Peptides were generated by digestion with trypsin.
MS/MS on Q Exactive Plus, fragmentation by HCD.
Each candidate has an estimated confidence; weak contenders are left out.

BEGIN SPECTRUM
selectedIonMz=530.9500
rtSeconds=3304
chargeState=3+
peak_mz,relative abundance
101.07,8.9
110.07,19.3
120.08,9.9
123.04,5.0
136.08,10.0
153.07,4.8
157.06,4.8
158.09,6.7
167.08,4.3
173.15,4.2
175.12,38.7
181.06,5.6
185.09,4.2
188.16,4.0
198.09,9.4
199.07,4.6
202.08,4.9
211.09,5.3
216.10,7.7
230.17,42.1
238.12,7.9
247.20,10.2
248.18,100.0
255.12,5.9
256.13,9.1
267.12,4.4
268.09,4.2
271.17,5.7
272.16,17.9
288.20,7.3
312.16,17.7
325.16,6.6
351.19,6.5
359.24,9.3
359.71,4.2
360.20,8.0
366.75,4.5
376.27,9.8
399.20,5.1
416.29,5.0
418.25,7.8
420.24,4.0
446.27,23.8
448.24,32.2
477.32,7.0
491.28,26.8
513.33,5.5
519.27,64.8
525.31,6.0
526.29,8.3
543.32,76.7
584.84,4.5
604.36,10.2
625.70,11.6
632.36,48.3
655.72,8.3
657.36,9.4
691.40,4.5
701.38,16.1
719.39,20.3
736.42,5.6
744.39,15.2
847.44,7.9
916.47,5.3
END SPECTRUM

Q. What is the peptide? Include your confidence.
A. [TMT6plex]-W[Dioxidation]ALSQSNPSALR (confidence 90%)

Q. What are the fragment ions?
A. immonium Q (101.07) | y1-NH3 (158.09) | int. PS-H2O (167.08) | y1 (175.12) | int. PS (185.09) | int. SQ-H2O (198.09) | int. SN (202.08) | int. SQ (216.10) | whole tag (230.17) | int. PSA-H2O (238.12) | int. PSA (256.13) | y2-NH3 (271.17) | y5 2+ (272.16) | y2 (288.20) | y3 (359.24) | a1 (420.24) | y4 (446.27) | b1 (448.24) | a2 (491.28) | b2 (519.27) | y5-H2O (525.31) | y5-NH3 (526.29) | y5 (543.32) | a3 (604.36) | b3 (632.36) | y6 (657.36) | a4 (691.40) | b4-H2O (701.38) | b4 (719.39) | y7 (744.39) | b5 (847.44) | b6-H2O (916.47)

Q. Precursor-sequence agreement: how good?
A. The calculated m/z equals 530.9528; accordingly, the error equals -5.2 ppm.